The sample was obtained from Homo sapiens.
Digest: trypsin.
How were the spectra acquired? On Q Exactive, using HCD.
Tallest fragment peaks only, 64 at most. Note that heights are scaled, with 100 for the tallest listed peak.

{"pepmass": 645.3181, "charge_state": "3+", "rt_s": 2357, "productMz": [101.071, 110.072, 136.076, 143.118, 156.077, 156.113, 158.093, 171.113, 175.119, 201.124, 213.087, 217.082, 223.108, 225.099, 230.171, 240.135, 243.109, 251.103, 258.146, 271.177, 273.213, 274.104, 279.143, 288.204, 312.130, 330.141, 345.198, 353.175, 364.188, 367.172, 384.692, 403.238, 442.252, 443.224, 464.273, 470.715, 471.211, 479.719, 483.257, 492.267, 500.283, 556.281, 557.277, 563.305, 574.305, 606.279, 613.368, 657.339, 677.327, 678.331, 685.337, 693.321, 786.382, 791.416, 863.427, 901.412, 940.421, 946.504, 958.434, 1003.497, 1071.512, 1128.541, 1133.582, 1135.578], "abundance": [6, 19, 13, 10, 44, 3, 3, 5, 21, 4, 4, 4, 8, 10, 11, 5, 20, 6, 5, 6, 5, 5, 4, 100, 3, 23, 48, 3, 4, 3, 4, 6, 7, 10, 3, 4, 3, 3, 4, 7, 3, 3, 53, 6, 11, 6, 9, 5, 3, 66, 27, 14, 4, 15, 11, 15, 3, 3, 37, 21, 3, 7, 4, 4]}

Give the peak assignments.
immonium Q (101.071), immonium H (110.072), immonium Y (136.076), internal GL-CO (143.118), y1 (156.077), internal GL (171.113), internal LS (201.124), internal PD (213.087), internal TD (217.082), internal SY-CO (223.108), y2-H2O (225.099), tag ion (230.171), internal GLS-H2O (240.135), y2 (243.109), internal SY (251.103), internal GLS (258.146), internal TDG (274.104), y3-H2O (312.130), y3 (330.141), b1 (345.198), internal LSY (364.188), b2 (442.252), y4 (443.224), b3 (557.277), a4 (657.339), b4 (685.337), y6 (693.321), b5 (786.382), y8 (863.427), b6 (901.412), b7-H2O (940.421), b7 (958.434), b8 (1071.512), b9 (1128.541)

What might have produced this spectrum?
#1 [TMT6plex]-DPDQTDGLGLSYLSSH (99%)

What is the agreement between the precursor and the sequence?
The computed m/z is 645.3162; the error is therefore +2.9 ppm.

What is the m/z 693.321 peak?
The peak at m/z 693.321 is assigned to y6, which represents the last 6 residues (SYLSSH), charge 1+.